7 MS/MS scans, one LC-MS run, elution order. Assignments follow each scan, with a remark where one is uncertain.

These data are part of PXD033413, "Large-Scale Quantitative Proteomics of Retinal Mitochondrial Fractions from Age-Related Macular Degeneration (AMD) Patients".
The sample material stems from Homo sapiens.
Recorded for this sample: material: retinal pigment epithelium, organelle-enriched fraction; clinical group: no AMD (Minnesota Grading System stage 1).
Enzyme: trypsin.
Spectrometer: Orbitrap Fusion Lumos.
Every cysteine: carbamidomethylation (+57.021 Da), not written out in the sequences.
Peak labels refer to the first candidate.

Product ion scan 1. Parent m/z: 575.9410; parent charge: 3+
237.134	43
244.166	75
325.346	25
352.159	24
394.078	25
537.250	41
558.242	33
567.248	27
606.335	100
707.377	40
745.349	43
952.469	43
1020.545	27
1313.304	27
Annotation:
y2 +PK 244.166
y5 +PQH 606.335
y6 +T 707.377
y8 +NM 952.469
y13^2+ 745.349
b2 +VH 237.134
b3 +D 352.159
b5-18 558.242
Leading candidate: VHDSHPTNMTPQHPK
Est. probability: 90%
Not ruled out: none found
Share of listed intensity explained: 70%
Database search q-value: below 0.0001

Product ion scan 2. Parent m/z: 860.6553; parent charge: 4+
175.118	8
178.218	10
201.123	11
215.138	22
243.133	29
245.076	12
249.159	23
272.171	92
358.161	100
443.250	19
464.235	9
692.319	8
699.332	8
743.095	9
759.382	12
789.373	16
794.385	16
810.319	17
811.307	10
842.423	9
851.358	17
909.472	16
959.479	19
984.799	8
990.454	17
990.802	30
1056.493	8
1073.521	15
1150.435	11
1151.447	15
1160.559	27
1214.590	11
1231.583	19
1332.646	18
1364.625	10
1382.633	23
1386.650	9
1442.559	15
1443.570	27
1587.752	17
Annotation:
y4 464.235
y7 +TSH 789.373
y9 +VA 959.479
y10 +N 1073.521
y11 +S 1160.559
y12 +A 1231.583
y13 +T 1332.646
y16 +PSA 1587.752
y16^2+ 794.385
y29^3+ 990.454
b2 +IE 243.133
b3 +D 358.161
y10-17 1056.493
y14-17 1386.650
a2 215.138
int(TV) 201.123
int(ED) 245.076
Leading candidate: IEDLPTSESTVHAQEQSPSATASNVATSHSTEK
Est. probability: 90%
Not ruled out: none found
Share of listed intensity explained: 47%
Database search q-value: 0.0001

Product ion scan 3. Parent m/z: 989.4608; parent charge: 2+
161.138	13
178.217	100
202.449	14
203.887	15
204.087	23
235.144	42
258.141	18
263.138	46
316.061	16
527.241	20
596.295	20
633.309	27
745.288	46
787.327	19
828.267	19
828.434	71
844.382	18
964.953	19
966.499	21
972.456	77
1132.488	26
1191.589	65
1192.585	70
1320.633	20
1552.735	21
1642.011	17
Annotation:
y7 828.434
y10 +PEH 1191.589
y10^2+ 596.295
y11 +E 1320.633
y13 +TM 1552.735
b2 +VY 263.138
b4 +YT 527.241
b6 +ME 787.327
y2-17 258.141
b9-18 1132.488
a2 235.144
y10 isotope 1192.585
Leading candidate: VYYTMEPEHPVGNWQK
Est. probability: 90%
Not ruled out: none found
Share of listed intensity explained: 51%
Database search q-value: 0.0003

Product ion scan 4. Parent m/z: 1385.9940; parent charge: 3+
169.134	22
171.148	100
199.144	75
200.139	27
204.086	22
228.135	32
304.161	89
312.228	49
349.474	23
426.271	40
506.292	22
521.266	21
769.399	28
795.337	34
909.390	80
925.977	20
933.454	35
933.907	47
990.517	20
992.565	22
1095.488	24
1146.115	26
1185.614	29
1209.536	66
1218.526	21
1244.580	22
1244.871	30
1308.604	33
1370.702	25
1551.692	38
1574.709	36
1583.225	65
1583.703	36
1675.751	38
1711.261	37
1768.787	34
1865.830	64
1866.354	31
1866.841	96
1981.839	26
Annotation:
y4 521.266
y6 +CN 795.337
y7 +N 909.390
y9 +SV 1095.488
y10 +N 1209.536
y11 +V 1308.604
y13 +NE 1551.692
y34^2+ 1865.830
b2 +VV 199.144
b3 +L 312.228
b4 +N 426.271
b10 992.565
b22^2+ 1146.115
b5-17 506.292
b23-18^2+ 1185.614
a2 171.148
int(LN-28) 200.139
int(LN) 228.135
Leading candidate: VVLNPVNAGQPLHASSHQLVDNPGCNEVNSVNCNTSWK
Est. probability: 90%
Not ruled out: none found
Share of listed intensity explained: 49%
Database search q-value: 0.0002

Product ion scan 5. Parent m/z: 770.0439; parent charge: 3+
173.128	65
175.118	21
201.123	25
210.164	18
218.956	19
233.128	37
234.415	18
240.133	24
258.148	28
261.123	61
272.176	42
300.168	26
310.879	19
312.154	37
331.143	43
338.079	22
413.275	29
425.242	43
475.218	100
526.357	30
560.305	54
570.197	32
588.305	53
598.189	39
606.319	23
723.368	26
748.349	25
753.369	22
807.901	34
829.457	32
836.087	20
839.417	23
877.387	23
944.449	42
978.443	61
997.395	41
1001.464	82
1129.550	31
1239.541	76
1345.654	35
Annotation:
y1 +R 175.118
y8 944.449
y9 +G 1001.464
y10 +K 1129.550
y12 +SE 1345.654
y15^2+ +GLV 807.901
b2 +SL 201.123
b3 +G 258.148
b3-18 240.133
a2 173.128
int(LCG) 331.143
Leading candidate: SLGYLCGLVSEKGPNSEDLNR
Est. probability: 90%
Not ruled out: none found
Share of listed intensity explained: 29%
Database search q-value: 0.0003

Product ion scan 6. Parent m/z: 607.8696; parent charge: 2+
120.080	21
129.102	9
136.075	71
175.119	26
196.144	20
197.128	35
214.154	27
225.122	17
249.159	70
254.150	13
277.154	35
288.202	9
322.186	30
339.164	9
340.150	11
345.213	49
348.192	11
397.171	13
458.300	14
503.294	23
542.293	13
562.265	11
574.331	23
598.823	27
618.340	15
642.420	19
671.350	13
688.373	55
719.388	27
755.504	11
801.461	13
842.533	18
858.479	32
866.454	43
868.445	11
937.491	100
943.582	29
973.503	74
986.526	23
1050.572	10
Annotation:
y3 +PTK 345.213
y4 +L 458.300
y6 +AL 642.420
y7 +L 755.504
y8 +S 842.533
y9 +T 943.582
y1-18 129.102
b3-18 254.150
Leading candidate: GTLTSLALLPTK
Est. probability: 90%
Not ruled out: none found
Share of listed intensity explained: 15%
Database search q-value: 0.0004
Likely also present: YLAFTCGLIR/2 at m/z 607.32, with y1 175.119, b2 277.154, y2 288.202, b3 348.192, y5 618.340, y6 719.388, y7 866.454, y8 937.491, y9 1050.572

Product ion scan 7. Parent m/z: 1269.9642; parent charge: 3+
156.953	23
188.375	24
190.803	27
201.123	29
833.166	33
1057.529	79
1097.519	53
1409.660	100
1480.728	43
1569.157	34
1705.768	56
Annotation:
y10 1097.519
y14 1409.660
y18 1705.768
y22^2+ 1057.529
int(SI) 201.123
Leading candidate: ENSGSSSIGIPIAVPTPSPPTIGPAAPGSAPGSQYGTMTR
Est. probability: 60%
Not ruled out: none found